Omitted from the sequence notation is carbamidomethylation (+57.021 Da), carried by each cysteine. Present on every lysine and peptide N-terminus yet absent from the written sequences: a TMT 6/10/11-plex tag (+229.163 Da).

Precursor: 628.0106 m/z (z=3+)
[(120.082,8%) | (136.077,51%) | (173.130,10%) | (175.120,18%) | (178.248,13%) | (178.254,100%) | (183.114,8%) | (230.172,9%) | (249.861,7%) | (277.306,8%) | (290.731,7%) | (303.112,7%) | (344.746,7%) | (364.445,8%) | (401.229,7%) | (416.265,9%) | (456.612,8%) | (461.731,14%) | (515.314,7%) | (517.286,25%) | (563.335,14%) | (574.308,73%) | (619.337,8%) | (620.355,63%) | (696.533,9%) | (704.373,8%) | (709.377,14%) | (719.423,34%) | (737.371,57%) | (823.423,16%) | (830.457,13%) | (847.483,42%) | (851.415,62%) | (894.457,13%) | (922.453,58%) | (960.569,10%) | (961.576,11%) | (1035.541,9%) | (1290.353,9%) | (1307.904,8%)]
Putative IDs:
#1 ATDGYNAIQVGFGALR, probability 99%
PTMs: only the fixed ones
Error: +8.1 ppm
Intensity explained: 71%
Bonds covered: 11 of 15
Species: Desulfitobacterium hafniense
Residues whose order the peaks leave open: A1-D3, G13-L15
Assigned peaks: imm(F) (120.082), imm(Y) (136.077), y1 (175.120), intact tag (230.172), y4 (416.265), b3 (517.286), y5 (563.335), b4 (574.308), y6 (620.355), a5 (709.377), y7 (719.423), b5 (737.371), a6 (823.423), y8-NH3 (830.457), y8 (847.483), b6 (851.415), a7 (894.457), b7 (922.453), y9 (960.569), y9 13C (961.576), b8 (1035.541)

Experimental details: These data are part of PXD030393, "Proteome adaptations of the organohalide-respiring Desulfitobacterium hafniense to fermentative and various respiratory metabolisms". The sample originates from Desulfitobacterium hafniense DCB-2. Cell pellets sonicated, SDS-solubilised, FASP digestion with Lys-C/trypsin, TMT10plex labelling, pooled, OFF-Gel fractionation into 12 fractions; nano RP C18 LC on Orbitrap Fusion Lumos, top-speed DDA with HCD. Peptides were generated by digestion with trypsin. The fragmentation method was HCD, and the measurements were made on Orbitrap Fusion Lumos.